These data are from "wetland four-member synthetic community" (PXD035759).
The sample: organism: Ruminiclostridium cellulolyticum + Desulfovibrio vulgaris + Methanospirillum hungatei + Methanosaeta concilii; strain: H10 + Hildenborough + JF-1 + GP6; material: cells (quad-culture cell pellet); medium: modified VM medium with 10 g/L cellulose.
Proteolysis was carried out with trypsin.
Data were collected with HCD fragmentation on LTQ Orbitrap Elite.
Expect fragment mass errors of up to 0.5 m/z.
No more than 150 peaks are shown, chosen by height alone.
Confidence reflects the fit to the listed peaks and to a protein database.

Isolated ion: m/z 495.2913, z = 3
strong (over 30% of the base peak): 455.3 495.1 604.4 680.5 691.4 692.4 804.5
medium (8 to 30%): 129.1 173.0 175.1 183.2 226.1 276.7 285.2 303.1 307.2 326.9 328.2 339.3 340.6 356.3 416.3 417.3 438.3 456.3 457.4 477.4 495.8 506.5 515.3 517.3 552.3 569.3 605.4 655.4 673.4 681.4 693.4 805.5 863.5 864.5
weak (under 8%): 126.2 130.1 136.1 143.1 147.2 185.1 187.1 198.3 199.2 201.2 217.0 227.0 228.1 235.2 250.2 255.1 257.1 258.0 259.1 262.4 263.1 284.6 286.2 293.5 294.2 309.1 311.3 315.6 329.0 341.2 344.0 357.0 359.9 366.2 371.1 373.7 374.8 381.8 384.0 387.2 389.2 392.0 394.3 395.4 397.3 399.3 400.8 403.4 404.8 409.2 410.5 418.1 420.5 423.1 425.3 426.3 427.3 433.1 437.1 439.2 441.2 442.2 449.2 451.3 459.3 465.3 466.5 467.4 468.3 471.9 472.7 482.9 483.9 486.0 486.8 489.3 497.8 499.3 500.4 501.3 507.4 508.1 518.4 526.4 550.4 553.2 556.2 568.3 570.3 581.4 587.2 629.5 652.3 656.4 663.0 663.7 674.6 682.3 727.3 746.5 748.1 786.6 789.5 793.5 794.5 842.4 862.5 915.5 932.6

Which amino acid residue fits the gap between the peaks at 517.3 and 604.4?
The two peaks differ by 87.1; this matches serine (S), residue mass 87.0.

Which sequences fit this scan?
KQVVPQLSSTIQR
Certainty: 99%

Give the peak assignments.
129.1 = b2^2+ | 175.1 = y1 | 276.7 = b5^2+ | 285.2 = y2-18 | 303.1 = y2 or y5^2+ | 340.6 = b6^2+ | 356.3 = b3 | 416.3 = y3 | 438.3 = b4-17 | 455.3 = b4 | 456.3 = b4 iso1 | 506.5 = y9-18^2+ | 515.3 = y9^2+ | 517.3 = y4 | 518.4 = y4 iso1 | 552.3 = b5 | 553.2 = b5 iso1 | 604.4 = y5 | 605.4 = y5 iso1 | 655.4 = b12^2+ | 673.4 = y6-18 | 680.5 = b6 | 681.4 = b6 iso1 | 691.4 = y6 | 692.4 = y6 iso1 | 793.5 = b7 | 794.5 = b7 iso1 | 804.5 = y7 | 805.5 = y7 iso1 | 863.5 = b8-17 | 864.5 = b8-17 iso1 | 932.6 = y8

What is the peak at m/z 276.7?
Identity of m/z 276.7: b5^2+ - the first 5 residues (KQVVP), charge 2+.

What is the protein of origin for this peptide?
inorganic diphosphatase (Ccel_0248, B8I555, Ruminiclostridium cellulolyticum), residues 533 to 545.

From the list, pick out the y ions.
y1, y3, y4, y5, y6, y7, y8 and y9.